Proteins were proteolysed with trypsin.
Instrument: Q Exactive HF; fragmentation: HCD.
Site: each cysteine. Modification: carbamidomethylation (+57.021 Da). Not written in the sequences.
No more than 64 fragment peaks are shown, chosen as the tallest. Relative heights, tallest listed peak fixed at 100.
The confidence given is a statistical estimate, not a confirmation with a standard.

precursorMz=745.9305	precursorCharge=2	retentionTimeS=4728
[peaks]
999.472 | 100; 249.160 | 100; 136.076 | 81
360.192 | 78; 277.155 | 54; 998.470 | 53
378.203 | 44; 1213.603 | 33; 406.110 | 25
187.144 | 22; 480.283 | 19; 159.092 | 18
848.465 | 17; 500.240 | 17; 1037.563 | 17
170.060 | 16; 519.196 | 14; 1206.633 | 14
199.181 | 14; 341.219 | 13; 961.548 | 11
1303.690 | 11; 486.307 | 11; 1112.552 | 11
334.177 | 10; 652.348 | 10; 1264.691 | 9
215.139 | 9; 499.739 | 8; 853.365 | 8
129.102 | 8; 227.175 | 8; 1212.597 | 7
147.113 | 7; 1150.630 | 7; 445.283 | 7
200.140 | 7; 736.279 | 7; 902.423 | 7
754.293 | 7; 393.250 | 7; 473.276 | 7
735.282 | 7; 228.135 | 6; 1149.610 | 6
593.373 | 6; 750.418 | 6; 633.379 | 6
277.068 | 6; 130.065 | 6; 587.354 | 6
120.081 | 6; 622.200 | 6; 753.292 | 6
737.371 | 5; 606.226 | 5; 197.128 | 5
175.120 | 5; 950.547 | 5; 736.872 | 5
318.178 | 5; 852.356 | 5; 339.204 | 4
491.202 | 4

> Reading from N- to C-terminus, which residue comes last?
Lysine (K)

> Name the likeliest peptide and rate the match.
- IINISSIYGLVGNK [99%]

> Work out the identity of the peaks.
y1-H2O = 129.102; immonium Y = 136.076; y1 = 147.113; a2 = 199.181; b2 = 227.175; y3 = 318.178; b3 = 341.219; y6 = 587.354; y7 = 750.418; y10 = 1037.563; y12 = 1264.691
Probable second peptide in the scan: WPGGMLTNFPTIR, 2+, precursor 745.38. Ions: y1 = 175.120; y4 = 486.307; y7 = 848.465; y8 = 961.548; y10 = 1149.610; y11 = 1206.633; y12 = 1303.690